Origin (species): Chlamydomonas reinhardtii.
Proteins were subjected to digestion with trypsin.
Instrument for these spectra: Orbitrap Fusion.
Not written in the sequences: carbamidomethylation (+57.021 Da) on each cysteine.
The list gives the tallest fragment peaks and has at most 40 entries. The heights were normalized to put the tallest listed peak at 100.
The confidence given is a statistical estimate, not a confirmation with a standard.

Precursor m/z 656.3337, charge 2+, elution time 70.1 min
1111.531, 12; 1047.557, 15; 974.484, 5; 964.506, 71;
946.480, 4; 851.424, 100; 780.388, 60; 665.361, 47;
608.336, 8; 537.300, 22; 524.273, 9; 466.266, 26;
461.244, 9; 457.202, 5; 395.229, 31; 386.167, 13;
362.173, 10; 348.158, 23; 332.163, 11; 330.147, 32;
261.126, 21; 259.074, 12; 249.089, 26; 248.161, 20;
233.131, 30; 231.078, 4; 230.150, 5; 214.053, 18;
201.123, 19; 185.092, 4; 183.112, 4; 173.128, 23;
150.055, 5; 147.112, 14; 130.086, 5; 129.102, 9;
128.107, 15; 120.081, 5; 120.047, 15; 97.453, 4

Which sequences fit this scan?
VTM(+15.99)LADGAAAFTK
Assignment confidence: 99%

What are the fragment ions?
147.112 is y1 | 248.161 is y2 | 395.229 is y3 | 466.266 is y4 | 537.300 is y5 | 608.336 is y6 | 665.361 is y7 | 780.388 is y8 | 851.424 is y9 | 964.506 is y10 | 1111.531 is y11 | 201.123 is b2 | 348.158 is b3 | 461.244 is b4 | 129.102 is y1-H2O | 130.086 is y1-NH3 | 230.150 is y2-H2O | 183.112 is b2-H2O | 330.147 is b3-H2O | 173.128 is a2 | 231.078 is int(TM(+15.99)-H2O) | 233.131 is int(M(+15.99)L-CO) | 249.089 is int(TM(+15.99)) | 261.126 is int(M(+15.99)L) | 332.163 is int(M(+15.99)LA) | 362.173 is int(TM(+15.99)L) | 120.081 is F immonium

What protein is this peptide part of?
Glutaredoxin-dependent peroxiredoxin (CHLRE_10g449550v5, A8HZQ4), residues 97 to 109.

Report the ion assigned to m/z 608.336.
Assignment for m/z 608.336: y6, i.e. the last 6 residues (AAAFTK), charge 1+.

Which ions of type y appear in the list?
y1, y2, y3, y4, y5, y6, y7, y8, y9, y10 and y11.

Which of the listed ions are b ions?
b2, b3 and b4.